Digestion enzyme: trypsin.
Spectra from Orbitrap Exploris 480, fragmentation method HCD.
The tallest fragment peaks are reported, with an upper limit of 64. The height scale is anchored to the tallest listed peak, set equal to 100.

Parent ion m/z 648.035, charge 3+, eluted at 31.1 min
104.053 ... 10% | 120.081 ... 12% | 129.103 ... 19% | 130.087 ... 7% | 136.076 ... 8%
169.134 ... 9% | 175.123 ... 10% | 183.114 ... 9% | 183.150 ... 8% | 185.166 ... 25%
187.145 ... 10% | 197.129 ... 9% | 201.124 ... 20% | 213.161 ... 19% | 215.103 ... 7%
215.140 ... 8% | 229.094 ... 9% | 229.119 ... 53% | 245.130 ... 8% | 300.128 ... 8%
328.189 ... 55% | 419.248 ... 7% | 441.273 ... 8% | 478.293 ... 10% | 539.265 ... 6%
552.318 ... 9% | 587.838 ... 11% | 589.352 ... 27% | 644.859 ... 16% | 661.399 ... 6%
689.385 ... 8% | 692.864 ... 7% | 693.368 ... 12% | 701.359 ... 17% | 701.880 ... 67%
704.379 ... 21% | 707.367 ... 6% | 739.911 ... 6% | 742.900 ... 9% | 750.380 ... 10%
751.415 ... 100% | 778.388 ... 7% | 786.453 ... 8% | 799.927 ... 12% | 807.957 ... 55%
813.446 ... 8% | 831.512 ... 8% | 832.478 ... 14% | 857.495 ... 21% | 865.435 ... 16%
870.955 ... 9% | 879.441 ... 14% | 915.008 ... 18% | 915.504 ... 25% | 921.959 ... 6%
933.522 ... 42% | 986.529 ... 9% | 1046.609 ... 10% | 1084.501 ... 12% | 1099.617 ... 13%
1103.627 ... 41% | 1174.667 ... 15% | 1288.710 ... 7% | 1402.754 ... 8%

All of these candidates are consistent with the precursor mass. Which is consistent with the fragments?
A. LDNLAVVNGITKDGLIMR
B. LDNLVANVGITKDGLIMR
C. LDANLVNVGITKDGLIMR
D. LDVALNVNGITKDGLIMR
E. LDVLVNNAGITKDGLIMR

The peptide is LDVLVNNAGITKDGLIMR (E).

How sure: firm, 99%
Annotation: 419.248 = y3 | 589.352 = y5 | 704.379 = y6 | 832.478 = y7 | 933.522 = y8 | 1046.609 = y9 | 1103.627 = y10 | 552.318 = y10^2 | 1174.667 = y11 | 587.838 = y11^2 | 1288.710 = y12 | 644.859 = y12^2 | 1402.754 = y13 | 701.880 = y13^2 | 751.415 = y14^2 | 807.957 = y15^2 | 857.495 = y16^2 | 915.008 = y17^2 | 229.119 = b2 | 328.189 = b3 | 441.273 = b4 | 915.504 = y8-18 | 693.368 = y13-17^2 | 742.900 = y14-17^2 | 201.124 = a2 | 185.166 = int(VL-28) | 187.145 = int(IT-28) | 197.129 = int(IT-18) | 213.161 = int(VL) | 215.103 = int(DV) | 215.140 = int(IT) | 229.094 = int(NN) | 104.053 = imm M